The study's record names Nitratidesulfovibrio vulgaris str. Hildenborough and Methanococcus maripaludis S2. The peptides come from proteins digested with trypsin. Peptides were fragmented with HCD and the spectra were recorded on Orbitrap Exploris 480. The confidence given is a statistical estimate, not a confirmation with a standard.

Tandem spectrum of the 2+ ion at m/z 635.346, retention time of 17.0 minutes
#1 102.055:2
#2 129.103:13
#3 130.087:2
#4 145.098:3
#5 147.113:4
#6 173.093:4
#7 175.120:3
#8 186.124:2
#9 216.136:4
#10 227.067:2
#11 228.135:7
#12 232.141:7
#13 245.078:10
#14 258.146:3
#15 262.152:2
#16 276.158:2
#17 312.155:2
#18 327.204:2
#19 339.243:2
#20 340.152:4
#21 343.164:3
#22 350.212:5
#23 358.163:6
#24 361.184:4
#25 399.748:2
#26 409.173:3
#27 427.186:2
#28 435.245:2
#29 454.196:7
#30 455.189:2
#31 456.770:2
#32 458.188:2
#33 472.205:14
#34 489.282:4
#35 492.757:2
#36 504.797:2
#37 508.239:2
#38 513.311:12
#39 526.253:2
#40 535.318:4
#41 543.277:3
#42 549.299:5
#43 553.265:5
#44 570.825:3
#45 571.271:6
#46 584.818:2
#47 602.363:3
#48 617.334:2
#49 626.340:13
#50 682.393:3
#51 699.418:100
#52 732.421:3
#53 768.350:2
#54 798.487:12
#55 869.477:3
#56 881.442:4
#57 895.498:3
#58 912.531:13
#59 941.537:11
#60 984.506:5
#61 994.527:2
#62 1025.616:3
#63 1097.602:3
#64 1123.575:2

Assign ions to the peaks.
Imm-E (102.055), y1-H2O+ (129.103), y1-NH3+ (130.087), a2+ (145.098), y1+ (147.113), b2+ (173.093), y2-H2O+ (258.146), y2+ (276.158), y7++ (435.245), y8++ (492.757), y9++ (549.299), y10++ (584.818), prec-H2O++ (626.340), y6+ (732.421), b7+ (768.350), y7+ (869.477), b8+ (881.442), y8+ (984.506), b9+ (994.527), y9+ (1097.602), b10+ (1123.575)

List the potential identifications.
  TAIDHTELLEK (probable)
Likely interfering peptide: EDLNVPLKEGR/2 at m/z 635.34, with y1+ (175.120), y2+ (232.141), b2+ (245.078), b3+ (358.163), y3+ (361.184), b4+ (472.205), y4+ (489.282), y5+ (602.363), y6+ (699.418), y7+ (798.487), y8+ (912.531), y9+ (1025.616)